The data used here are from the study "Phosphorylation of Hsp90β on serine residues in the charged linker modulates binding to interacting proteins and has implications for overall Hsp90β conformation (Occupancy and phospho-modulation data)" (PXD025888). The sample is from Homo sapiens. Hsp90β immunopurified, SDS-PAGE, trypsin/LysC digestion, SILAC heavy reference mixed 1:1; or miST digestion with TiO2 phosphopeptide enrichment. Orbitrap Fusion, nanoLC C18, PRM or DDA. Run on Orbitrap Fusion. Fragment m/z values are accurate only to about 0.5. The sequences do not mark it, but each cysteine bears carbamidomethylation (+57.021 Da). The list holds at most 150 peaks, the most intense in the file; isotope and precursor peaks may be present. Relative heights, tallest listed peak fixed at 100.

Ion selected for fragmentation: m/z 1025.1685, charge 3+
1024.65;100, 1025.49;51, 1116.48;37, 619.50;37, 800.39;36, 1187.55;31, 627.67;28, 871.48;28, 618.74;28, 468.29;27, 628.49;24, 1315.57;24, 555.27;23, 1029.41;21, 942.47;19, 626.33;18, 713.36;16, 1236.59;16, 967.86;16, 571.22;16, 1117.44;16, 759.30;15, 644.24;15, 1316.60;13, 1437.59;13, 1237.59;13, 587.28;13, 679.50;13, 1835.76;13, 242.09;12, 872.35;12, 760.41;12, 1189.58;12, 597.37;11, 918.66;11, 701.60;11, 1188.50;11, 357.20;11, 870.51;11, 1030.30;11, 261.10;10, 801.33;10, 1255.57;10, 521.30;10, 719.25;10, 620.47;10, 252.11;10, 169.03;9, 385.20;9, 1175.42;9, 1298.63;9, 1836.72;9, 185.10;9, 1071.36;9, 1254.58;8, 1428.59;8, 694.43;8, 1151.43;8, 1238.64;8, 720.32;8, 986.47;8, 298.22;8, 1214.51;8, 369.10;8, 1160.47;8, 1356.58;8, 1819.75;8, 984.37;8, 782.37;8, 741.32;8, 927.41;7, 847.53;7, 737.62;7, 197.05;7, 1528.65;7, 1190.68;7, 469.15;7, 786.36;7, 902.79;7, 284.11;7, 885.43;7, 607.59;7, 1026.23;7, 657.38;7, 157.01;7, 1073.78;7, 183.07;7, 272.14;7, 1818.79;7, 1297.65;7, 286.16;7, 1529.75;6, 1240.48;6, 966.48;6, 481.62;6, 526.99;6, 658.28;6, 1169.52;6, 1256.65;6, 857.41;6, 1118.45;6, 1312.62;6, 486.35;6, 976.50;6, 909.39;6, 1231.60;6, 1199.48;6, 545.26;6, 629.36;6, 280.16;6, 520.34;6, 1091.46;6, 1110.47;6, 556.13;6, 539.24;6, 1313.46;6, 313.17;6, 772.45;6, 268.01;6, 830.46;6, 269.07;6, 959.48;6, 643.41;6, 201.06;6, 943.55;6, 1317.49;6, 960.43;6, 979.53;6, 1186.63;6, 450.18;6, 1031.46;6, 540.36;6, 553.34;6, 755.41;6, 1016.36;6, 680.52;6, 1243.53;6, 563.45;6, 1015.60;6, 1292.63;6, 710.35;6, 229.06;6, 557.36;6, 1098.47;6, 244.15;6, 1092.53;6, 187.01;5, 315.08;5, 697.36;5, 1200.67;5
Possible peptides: {"TSPVTASDPAGPSYAAATLQASSAASSASPVSR[+10.0083]": "99%"}
Mods: a heavy SILAC label on R33
Explained intensity: 33%
Bonds covered: 20 of 32
Source protein: DNA repair protein XRCC1 (XRCC1, P18887)
Position in protein: 198-230
Protein's organism: Homo sapiens
Neutral mass: 3072.484 Da
Residues whose order the peaks leave open: T1-P3, T5-S7, P9-A10, P12-T18, P30-V31
Matched peaks: 1116.48 (y12); 800.39 (y8); 1187.55 (y13); 871.48 (y9); 468.29 (y4); 1315.57 (y14); 555.27 (y5); 1029.41 (y11); 942.47 (y10); 626.33 (y6); 713.36 (y7); 1117.44 (y12 iso1); 759.30 (b8); 644.24 (b7); 1316.60 (y14 iso1); 872.35 (y9 iso1); 1188.50 (y13 iso1); 357.20 (a4 or y7²⁺); 1030.30 (y11 iso1); 801.33 (y8 iso1); 385.20 (b4); 1298.63 (y14-NH3); 185.10 (y1); 1428.59 (y15); 984.37 (b11); 782.37 (y8-H2O); 741.32 (b8-H2O); 927.41 (b10); 469.15 (y4 iso1); 272.14 (y2); 286.16 (b3); 1169.52 (y13-H2O); 909.39 (b10-H2O); 556.13 (y5 iso1); 539.24 (b6-H2O); 943.55 (y10 iso1); 979.53 (b21²⁺); 450.18 (y4-H2O); 1098.47 (y12-H2O)